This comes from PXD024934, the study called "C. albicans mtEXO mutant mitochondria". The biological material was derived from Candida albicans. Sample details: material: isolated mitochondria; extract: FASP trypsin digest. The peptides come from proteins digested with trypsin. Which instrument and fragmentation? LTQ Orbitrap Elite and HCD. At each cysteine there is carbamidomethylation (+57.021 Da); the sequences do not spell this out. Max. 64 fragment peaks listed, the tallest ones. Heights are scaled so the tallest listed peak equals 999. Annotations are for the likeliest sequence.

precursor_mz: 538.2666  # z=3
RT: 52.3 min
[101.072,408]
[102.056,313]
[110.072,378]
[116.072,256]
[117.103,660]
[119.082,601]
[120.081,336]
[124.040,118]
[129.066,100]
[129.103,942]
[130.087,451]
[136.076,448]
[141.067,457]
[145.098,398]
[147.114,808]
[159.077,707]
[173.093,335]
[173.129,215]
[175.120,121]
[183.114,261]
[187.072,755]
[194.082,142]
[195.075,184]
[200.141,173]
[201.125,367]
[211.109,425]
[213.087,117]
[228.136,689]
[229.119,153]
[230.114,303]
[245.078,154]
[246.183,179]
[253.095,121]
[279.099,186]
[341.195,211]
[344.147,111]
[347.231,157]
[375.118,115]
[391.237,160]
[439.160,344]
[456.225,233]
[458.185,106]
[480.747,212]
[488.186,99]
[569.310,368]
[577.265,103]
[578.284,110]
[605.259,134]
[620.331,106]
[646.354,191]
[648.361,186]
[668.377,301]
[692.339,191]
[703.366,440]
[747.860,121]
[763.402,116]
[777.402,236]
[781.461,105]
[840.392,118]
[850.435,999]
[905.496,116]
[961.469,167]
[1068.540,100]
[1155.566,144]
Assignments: 102.06 = E immonium, 110.07 = H immonium, 129.10 = y1-H2O, 130.09 = y1-NH3, 147.11 = y1, 159.08 = a2, 187.07 = b2, 341.20 = y3, 344.15 = int. DDL, 375.12 = int. SGDD, 391.24 = y7++, 456.23 = y4, 569.31 = y5, 578.28 = y11++, 668.38 = y6, 781.46 = y7, 1068.54 = y10, 1155.57 = y11
Best hit: GEVTASGDDLVIDGHK
Conf.: firm
Mods: none
Chemical formula: C67H109N19O27
Explained intensity: 34%
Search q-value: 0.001
Taxon: Candida albicans
Precursor neutral mass: 1611.778 Da